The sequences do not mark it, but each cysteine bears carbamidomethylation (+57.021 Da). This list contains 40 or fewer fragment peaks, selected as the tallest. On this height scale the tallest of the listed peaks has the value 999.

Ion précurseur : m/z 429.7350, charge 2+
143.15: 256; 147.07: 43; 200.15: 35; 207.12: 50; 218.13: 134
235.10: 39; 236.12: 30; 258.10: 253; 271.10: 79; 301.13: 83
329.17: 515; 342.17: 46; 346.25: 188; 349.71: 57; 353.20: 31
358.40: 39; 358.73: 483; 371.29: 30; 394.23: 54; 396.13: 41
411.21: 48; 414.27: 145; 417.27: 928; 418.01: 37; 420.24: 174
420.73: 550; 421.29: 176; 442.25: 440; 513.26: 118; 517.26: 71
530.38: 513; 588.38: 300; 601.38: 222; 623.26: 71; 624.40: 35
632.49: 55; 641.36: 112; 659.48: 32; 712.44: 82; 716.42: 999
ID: AADAIAQAK, probability 99%
Modified residues: none
Chemical formula: C36H63N11O13
Calculated monoisotopic mass: 857.4607 Da
Precursor error: -6.1 ppm
Bond coverage: 8 of 8
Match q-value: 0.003
Protein: Calmodulin (AB1Y20_001329, A0AB34KD48)
Residues: 847-855
Protein's organism: Prymnesium parvum
Measured neutral mass: 857.455 Da
Labelled peaks: [(147.07, "y1"), (218.13, "y2"), (346.25, "y3"), (417.27, "y4"), (530.38, "y5"), (601.38, "y6"), (716.42, "y7"), (358.73, "y7++"), (394.23, "y8++"), (143.15, "b2"), (258.10, "b3"), (329.17, "b4"), (442.25, "b5"), (513.26, "b6"), (641.36, "b7"), (712.44, "b8"), (200.15, "y2-H2O"), (623.26, "b7-H2O"), (414.27, "a5"), (301.13, "a4 or y6++"), (420.73, "parent-H2O++")]

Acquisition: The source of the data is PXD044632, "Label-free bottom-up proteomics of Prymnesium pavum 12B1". The sample material stems from Prymnesium parvum. Sample details: strain: 12B1; material: lyophilized cell pellet; extract: tryptic peptides (urea/SDS lysate). Digestion: trypsin. The mass spectrometer used was Orbitrap Fusion, with CID as the fragmentation method. The fragment scans are low resolution (about ±0.5 m/z).